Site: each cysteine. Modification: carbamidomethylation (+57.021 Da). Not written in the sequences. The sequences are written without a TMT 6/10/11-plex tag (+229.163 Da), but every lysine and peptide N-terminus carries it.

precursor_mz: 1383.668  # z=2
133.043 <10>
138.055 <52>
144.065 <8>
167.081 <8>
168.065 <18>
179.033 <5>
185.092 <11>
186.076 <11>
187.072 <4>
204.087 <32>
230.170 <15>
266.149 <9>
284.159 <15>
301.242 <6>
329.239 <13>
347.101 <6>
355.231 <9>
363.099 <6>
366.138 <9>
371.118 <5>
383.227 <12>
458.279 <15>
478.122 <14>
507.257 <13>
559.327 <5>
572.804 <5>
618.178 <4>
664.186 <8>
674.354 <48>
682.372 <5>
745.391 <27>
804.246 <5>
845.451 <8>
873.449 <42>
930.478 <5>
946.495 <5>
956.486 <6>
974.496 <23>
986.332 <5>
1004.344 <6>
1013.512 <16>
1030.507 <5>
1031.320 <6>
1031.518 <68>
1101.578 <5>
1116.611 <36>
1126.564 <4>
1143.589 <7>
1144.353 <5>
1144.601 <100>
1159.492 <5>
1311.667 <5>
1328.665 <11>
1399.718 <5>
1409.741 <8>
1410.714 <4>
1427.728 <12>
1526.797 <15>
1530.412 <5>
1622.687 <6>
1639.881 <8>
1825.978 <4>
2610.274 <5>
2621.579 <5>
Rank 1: VETDAQTGLPSVVLGECSDDSASIS - firm
PTMs: only the fixed ones
Elemental formula: C111[13C]4H189N28[15N]O47S
Matched intensity: 63%
Bond coverage: 10 of 24
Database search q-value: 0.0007
Observed mass: 2765.321 Da
Peptide ends: one end was not made by the enzyme
Order not fixed by the main ion series: P10-E16, C17-S25
Explained peaks: 133.043 = immonium C(cam), 167.081 = int PS-H2O, 185.092 = int PS, 187.072 = int DA, 230.170 = cleaved tag, 266.149 = int PSV-H2O, 284.159 = int PSV, 301.242 = a1, 329.239 = b1, 347.101 = int GEC, 383.227 = int PSVV, 458.279 = b2, 478.122 = int CSDD, 559.327 = b3, 674.354 = b4, 745.391 = b5, 845.451 = a6, 873.449 = b6, 946.495 = a7, 956.486 = b7-H2O, 974.496 = b7, 1013.512 = b8-H2O, 1031.518 = b8, 1116.611 = a9, 1144.601 = b9, 1311.667 = b11-NH3, 1409.741 = b12-H2O, 1825.978 = b16

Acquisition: Species of origin: Equus caballus. Saliva collected by Salivette; acetone precipitation, DTT reduction, iodoacetamide alkylation, trypsin digestion, TMT 6-plex labelling with pooled internal standard; nano-LC (UltiMate 3000 RSLCnano) with Q Exactive Plus MS/MS. Sample conditions: material: saliva; mixed conditions: acute abdominal disease and healthy horses with pooled internal standard. The protease here was trypsin. The instrument in this experiment was Q Exactive Plus.